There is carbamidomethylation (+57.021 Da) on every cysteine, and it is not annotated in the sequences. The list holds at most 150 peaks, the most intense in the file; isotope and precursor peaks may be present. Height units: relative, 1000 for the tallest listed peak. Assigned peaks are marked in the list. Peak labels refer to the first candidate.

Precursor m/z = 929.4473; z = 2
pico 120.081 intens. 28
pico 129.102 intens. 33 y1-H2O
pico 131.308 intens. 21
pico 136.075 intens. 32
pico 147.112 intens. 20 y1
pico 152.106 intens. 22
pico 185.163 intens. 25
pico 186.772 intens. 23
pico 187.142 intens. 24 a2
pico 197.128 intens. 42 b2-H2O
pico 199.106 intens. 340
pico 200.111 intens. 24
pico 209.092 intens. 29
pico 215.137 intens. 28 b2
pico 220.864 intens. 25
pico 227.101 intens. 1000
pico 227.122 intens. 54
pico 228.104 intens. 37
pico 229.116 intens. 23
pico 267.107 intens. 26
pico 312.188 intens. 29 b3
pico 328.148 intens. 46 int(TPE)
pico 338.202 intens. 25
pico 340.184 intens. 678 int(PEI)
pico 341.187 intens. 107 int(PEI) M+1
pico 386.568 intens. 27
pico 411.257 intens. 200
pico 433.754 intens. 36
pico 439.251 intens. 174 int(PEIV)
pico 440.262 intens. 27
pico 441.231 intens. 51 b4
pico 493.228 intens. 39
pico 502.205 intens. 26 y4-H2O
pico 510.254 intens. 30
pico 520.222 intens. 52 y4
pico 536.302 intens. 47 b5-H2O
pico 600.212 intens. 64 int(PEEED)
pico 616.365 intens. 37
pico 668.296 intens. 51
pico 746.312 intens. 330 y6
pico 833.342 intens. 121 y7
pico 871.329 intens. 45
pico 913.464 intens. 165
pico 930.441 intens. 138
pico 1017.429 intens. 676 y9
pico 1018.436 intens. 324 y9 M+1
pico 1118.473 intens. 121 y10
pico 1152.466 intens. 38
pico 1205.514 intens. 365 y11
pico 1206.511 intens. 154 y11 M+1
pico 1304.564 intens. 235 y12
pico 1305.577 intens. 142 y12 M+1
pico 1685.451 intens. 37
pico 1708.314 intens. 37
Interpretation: LTPEIVSTPSSPEEEDK
P(correct): 0.99
Modified residues: none
Molecular formula: C79H128N18O33
Monoisotopic mass: 1856.8891 Da
Mass error: -4.9 ppm
Explained intensity: 60%
Species: Homo sapiens
Neutral mass: 1856.880 Da

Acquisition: Species of origin: Homo sapiens. Which fragmentation method? HCD.